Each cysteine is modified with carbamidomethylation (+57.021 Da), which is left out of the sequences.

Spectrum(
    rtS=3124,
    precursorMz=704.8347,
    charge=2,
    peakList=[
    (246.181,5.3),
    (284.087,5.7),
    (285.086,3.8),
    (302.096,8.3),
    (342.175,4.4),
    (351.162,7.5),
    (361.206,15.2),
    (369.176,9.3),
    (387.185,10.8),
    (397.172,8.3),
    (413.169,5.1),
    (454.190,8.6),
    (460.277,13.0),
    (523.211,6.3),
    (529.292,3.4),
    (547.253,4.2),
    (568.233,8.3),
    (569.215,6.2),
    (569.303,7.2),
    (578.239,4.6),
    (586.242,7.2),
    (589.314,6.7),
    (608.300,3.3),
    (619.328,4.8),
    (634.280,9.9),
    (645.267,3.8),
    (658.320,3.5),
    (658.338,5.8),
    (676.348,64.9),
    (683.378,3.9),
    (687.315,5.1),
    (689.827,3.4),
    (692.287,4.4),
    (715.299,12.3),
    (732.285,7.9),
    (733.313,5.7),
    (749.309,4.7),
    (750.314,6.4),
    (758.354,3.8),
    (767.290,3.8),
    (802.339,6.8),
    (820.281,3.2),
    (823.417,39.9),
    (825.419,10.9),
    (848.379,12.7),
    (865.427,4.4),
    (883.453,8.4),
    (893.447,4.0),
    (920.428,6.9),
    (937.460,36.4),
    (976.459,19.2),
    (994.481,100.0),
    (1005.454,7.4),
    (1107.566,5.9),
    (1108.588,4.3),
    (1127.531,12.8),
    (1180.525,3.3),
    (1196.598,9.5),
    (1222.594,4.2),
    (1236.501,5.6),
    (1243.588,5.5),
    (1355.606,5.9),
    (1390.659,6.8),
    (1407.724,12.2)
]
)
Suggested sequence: EGDLGNFSEVDVK
ID confidence: almost certain
Modified residues: none; Molecular formula: C60H93N15O24; Calculated mass: 1407.6518 Da; Precursor error: +2.2 ppm; Share of listed intensity explained: 61%; Bond coverage: 10 of 12
Peak labels: {"246.181": "y(2)", "284.087": "b(3)-H2O", "302.096": "b(3)", "361.206": "y(3)", "397.172": "b(4)-H2O", "454.190": "b(5)-H2O", "460.277": "y(4)", "568.233": "b(6)-H2O", "569.215": "b(6)-NH3", "586.242": "b(6)", "589.314": "y(5)", "658.338": "y(6)-H2O", "676.348": "y(6)", "715.299": "b(7)-H2O", "733.313": "b(7)", "802.339": "b(8)-H2O", "823.417": "y(7)", "920.428": "y(8)-NH3", "937.460": "y(8)", "976.459": "y(9)-H2O", "994.481": "y(9)", "1107.566": "y(10)", "1222.594": "y(11)"}

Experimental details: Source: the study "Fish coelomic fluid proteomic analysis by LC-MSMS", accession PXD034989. Proteins were proteolysed with trypsin. Recorded on timsTOF Pro.